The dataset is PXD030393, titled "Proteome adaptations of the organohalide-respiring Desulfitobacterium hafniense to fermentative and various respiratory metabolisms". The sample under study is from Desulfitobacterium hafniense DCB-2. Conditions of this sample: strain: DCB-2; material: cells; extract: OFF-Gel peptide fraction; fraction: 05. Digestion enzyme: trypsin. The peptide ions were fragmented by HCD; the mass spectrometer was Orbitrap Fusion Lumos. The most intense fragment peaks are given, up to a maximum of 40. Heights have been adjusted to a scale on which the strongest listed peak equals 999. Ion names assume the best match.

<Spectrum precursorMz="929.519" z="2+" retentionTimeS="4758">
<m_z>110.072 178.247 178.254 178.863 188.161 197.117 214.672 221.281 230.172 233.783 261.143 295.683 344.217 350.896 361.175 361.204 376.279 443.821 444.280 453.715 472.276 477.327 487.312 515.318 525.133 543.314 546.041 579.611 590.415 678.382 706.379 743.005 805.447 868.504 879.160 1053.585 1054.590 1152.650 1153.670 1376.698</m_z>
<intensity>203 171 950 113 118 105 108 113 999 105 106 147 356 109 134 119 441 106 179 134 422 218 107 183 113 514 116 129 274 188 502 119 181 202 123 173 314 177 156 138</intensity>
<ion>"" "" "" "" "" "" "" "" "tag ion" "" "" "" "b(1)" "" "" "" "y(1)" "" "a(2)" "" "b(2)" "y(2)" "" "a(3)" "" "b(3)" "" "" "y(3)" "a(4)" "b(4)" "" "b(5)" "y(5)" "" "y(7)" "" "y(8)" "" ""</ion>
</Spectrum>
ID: [TMT6plex]-NQAYVGQYDLTK[TMT6plex]
Conf.: firm, 99%
Chemical formula: C78[13C]8H134N18[15N]2O25
Explained intensity: 55%
Cleavages seen: 9 of 11
Protein match: Pyruvate:ferredoxin oxidoreductase (Dhaf_0054, B8FY18)
Protein positions: 489-500
Neutral mass: 1857.023 Da